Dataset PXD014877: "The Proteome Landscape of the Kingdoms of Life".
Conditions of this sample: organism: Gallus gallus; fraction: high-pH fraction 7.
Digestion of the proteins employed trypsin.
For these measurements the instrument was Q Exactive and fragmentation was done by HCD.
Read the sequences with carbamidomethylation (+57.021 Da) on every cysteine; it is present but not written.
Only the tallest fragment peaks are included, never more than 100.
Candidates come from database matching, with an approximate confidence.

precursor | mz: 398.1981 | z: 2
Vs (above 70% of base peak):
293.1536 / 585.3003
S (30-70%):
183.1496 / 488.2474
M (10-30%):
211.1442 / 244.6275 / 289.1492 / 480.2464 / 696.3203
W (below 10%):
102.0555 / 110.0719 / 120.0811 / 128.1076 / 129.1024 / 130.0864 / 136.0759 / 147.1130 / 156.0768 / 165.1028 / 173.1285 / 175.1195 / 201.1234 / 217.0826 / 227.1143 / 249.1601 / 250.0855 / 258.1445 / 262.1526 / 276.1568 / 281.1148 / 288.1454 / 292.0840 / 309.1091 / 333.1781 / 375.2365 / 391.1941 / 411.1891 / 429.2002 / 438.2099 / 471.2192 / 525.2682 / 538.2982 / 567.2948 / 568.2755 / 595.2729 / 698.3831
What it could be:
1. VTDFGEK: fairly confident
PTMs: none | Backbone bonds with an ion: 6 of 6 | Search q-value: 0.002 | Taxon: Gallus gallus | Order not shown by the fragments: none
Peak annotations:
m/z 102.0555: immonium E
m/z 120.0811: immonium F
m/z 129.1024: y(1)-H2O
m/z 130.0864: y(1)-NH3
m/z 147.1130: y(1)
m/z 173.1285: a(2)
m/z 201.1234: b(2)
m/z 258.1445: y(2)-H2O
m/z 276.1568: y(2)
m/z 333.1781: y(3)
m/z 480.2464: y(4)
m/z 595.2729: y(5)
m/z 696.3203: y(6)